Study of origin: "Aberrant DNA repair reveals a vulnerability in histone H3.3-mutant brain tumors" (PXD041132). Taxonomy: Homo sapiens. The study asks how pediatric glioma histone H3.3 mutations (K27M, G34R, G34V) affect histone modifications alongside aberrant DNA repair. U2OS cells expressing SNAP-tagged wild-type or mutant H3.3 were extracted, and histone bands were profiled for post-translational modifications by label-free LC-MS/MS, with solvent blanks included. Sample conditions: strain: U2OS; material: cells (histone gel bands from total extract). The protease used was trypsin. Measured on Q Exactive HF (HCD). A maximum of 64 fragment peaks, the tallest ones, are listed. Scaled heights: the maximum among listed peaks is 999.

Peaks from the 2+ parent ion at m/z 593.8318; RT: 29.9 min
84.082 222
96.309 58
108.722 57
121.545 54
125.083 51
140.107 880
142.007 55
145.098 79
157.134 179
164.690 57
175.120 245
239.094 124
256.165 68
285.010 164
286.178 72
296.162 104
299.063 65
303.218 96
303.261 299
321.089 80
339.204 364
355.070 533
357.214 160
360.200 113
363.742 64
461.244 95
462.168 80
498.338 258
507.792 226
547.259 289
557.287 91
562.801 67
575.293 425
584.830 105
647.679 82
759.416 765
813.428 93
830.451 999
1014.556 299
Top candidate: ATK(prop)AK(prop)NTGQR
Estimated probability: 90%
Modifications: propionylation on K3 and propionylation on K5
Mass error: +2.1 ppm
Intensity explained: 48%
Backbone bonds with an ion: 7 of 9
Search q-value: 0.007
From protein: TATA box-binding protein-associated factor RNA polymerase I subunit D (TAF1D, Q9H5J8)
Position in protein: 265-274
Order not shown by the fragments: A1-T2, G8-Q9
Matched peaks: y1 +R = 175.120 | y3 +GQ = 360.200 | y4 +T = 461.244 | y5 +N = 575.293 | y6 +K(prop) = 759.416 | y7 +A = 830.451 | y8++ +K(prop) = 507.792 | b3 +ATK(prop) = 357.214 | y5-H2O = 557.287 | y7-NH3 = 813.428 | b3-H2O = 339.204 | a2 = 145.098 | parent-H2O++ = 584.830 | int(K(prop)A) = 256.165 | int(TK(prop)) = 286.178